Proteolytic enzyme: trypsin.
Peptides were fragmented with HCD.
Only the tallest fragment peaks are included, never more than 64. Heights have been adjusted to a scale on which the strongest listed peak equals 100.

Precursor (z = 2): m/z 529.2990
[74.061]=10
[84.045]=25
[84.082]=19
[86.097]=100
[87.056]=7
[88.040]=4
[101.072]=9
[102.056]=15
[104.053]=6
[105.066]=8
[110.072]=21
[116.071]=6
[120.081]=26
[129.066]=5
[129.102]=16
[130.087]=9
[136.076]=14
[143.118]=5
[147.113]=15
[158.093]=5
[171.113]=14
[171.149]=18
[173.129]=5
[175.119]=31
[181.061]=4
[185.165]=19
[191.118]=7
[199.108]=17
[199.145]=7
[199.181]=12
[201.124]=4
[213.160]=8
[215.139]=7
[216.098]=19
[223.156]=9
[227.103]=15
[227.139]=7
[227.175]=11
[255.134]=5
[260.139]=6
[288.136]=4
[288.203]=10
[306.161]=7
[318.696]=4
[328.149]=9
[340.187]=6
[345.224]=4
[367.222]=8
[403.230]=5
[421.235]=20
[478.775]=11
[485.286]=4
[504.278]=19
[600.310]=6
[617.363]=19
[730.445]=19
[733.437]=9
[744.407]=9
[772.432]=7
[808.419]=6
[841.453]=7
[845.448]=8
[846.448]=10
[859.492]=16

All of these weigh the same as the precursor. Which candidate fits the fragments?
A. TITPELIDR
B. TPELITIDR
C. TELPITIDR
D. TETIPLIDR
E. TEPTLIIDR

(B)
Per candidate, the matched b and y ions number 4 for A, 9 for B, 5 for C, 3 for D and 5 for E.

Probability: 99%
Matched peaks: imm(L/I) = 86.097 | y1 = 175.119 | imm(E-H2O) = 84.045 | y5 = 617.363 | y4 = 504.278 | y6 = 730.445 | b2 = 199.108 | y7 = 859.492 | imm(E) = 102.056 | a2 = 171.113 | y8²⁺ = 478.775 | a1 = 74.061 | b3 = 328.149 | internal PEL = 340.187 | y3 = 403.230 | y1-NH3 = 158.093 | imm(D) = 88.040